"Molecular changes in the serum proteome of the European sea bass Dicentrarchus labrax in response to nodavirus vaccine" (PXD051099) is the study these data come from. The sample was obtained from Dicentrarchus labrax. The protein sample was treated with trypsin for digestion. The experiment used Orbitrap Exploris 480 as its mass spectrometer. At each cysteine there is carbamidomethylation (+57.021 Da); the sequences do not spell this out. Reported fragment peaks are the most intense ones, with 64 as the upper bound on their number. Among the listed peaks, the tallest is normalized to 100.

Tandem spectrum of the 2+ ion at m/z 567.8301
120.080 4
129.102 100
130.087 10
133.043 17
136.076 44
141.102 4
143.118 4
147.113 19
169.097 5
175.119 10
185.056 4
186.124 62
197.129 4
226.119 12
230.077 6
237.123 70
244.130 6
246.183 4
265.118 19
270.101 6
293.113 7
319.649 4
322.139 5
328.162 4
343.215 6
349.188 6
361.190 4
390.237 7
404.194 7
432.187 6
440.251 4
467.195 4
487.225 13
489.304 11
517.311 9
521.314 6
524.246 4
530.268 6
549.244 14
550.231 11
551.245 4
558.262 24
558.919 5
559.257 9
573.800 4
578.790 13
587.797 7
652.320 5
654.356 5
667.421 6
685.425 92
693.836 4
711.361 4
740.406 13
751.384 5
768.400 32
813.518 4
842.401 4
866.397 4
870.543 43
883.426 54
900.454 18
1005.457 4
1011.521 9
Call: TYGKPVVGSVK [secure]
Modified residues: none
Calculated monoisotopic mass: 1133.6445 Da
Error: +1.0 ppm
Intensity explained: 52%
Bond coverage: 8 of 10
Source protein: Alpha-2-macroglobulin (LOC127362918, A0A8P4G962)
Protein positions: 252-262
Protein's organism: Dicentrarchus labrax
Measured neutral mass: 1133.646 Da
Specificity: one end was not made by the enzyme
Fragment ions: 129.102 (y1-H2O) | 130.087 (y1-NH3) | 136.076 (immonium Y) | 147.113 (y1) | 226.119 (int(VGS-H2O)) | 237.123 (a2) | 244.130 (int(VGS)) | 246.183 (y2) | 265.118 (b2) | 322.139 (b3) | 343.215 (y7 2+) | 349.188 (int(YGK)) | 390.237 (y4) | 440.251 (int(PVVGS)) | 489.304 (y5) | 517.311 (y10 2+) | 530.268 (b5-NH3) | 667.421 (y7-H2O) | 685.425 (y7) | 813.518 (y8) | 870.543 (y9)